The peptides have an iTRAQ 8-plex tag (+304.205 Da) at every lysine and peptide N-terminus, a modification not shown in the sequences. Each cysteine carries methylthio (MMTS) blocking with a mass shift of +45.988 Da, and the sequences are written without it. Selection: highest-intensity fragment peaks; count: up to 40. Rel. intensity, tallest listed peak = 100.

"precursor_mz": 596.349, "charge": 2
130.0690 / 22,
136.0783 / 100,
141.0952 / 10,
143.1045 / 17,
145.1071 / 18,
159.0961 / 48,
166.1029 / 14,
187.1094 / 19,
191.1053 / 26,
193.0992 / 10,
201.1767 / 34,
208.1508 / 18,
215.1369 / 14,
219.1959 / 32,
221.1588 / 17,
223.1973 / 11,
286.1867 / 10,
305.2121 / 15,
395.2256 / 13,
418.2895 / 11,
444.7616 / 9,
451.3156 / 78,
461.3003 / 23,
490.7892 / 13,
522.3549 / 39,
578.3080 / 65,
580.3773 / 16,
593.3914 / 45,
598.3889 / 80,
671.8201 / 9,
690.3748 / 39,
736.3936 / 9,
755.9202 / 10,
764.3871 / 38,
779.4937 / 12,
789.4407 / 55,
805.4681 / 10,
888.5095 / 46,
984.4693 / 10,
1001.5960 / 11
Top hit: EAGGAVVLTA (prob. 0.90)
Modified residues: only the fixed ones; Theoretical neutral mass: 1190.6814 Da
Peak identities: y2 191.1053, b5 690.3748, b6 789.4407, b7 888.5095, b8 1001.5960, cleaved tag 305.2121

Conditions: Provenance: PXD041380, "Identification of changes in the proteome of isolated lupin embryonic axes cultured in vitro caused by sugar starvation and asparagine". The study covers Lupinus albus and Lupinus mutabilis. Conditions of this sample: material: embryonic axes; time: 96 h in vitro culture; medium: Heller medium. The enzyme used for digestion was trypsin. Analysis was carried out on Q Exactive.